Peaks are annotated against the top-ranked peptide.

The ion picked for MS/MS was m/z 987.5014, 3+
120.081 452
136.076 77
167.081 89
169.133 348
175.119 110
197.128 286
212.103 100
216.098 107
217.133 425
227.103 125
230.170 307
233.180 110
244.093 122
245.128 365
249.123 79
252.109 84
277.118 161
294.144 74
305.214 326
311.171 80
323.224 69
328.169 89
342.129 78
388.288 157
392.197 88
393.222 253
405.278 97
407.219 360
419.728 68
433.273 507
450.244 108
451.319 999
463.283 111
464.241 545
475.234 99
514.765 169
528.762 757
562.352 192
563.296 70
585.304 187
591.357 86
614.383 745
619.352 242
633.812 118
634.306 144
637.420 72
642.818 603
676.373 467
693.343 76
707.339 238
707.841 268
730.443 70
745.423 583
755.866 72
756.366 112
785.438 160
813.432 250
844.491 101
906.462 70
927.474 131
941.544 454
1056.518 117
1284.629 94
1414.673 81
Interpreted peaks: 120.081 [imm. F] | 136.076 [imm. Y] | 169.133 [internal PV-CO] | 197.128 [internal PV] | 212.103 [internal NP] | 216.098 [internal TN] | 217.133 [internal PF-CO] | 227.103 [internal EP] | 244.093 [internal NE] | 245.128 [internal PF] | 249.123 [internal FT] | 252.109 [internal HN] | 305.214 [whole tag] | 311.171 [internal NPV] | 328.169 [internal PVM] | 342.129 [internal DEP] | 392.197 [internal PFF] | 405.278 [a1] | 407.219 [b4++] | 433.273 [b1] | 451.319 [y1] | 464.241 [b5++] | 528.762 [b6++] | 585.304 [b7++] | 591.357 [a2] | 614.383 [y2] | 619.352 [b2] | 633.812 [b8-H2O++] | 634.306 [b8-NH3++] | 642.818 [b8++] | 676.373 [b3] | 707.339 [b9++] | 707.841 [b9++ M+1] | 745.423 [y3] | 755.866 [b10++] | 756.366 [b10++ M+1] | 785.438 [a4] | 813.432 [b4] | 844.491 [y4] | 927.474 [b5] | 941.544 [y5] | 1056.518 [b6] | 1284.629 [b8]
Ranked matches:
- (tmtpro)-QWGHNELDEPFFTNPVMYK(tmtpro) [0.99]
Calculated mass: 2959.4824 Da; Error: -0.0 ppm; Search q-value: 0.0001; Measured neutral mass: 2959.482 Da

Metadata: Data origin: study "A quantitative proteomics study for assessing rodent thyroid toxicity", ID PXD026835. The specimen is from Rattus norvegicus. Sample details: strain: Wistar (RjHan:WI), male; material: liver; fraction: 2. Cleavage enzyme: trypsin. How were the spectra acquired? On Q Exactive HF, using HCD.